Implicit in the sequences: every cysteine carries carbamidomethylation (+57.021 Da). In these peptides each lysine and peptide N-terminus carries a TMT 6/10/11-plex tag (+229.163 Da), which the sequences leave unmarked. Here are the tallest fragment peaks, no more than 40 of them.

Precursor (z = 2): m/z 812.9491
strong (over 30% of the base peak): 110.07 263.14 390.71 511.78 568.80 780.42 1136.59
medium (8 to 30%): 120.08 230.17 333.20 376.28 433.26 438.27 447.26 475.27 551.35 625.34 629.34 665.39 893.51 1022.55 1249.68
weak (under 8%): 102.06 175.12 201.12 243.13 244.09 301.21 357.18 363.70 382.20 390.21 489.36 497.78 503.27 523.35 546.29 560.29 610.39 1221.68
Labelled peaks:
263.14 → y2 +PF
301.21 → b1 +A
438.27 → b2 +H
551.35 → b3 +L
665.39 → b4 +N
780.42 → b5 +D
893.51 → b6 +L
447.26 → b6++
1022.55 → b7 +E
511.78 → b7++
1136.59 → b8 +N
568.80 → b8++
1249.68 → b9 +I
625.34 → b9++
503.27 → b7-NH3++
560.29 → b8-NH3++
523.35 → a3
1221.68 → a9
243.13 → int LE
244.09 → int EN
357.18 → int LEN
102.06 → imm E
110.07 → imm H
120.08 → imm F
230.17 → tag ion
Leading candidate: AHLNDLENIIPF
Confidence in the match: very high
Precursor mass error: +0.8 ppm | Bond coverage: 10 of 11 | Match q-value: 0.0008 | Protein match: Microsomal glutathione S-transferase 1 (MGST1, P10620) | Termini: one end was not made by the enzyme | Residues whose order the peaks leave open: P11-F12

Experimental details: Source species: Homo sapiens. The sample: run type: fraction series; material: synovial tissue; mixed groups: rheumatoid arthritis pools and osteoarthritis pools; extract: high pH reversed-phase peptide fraction. Proteins were proteolysed with trypsin. Instrument and fragmentation method: Q Exactive, HCD.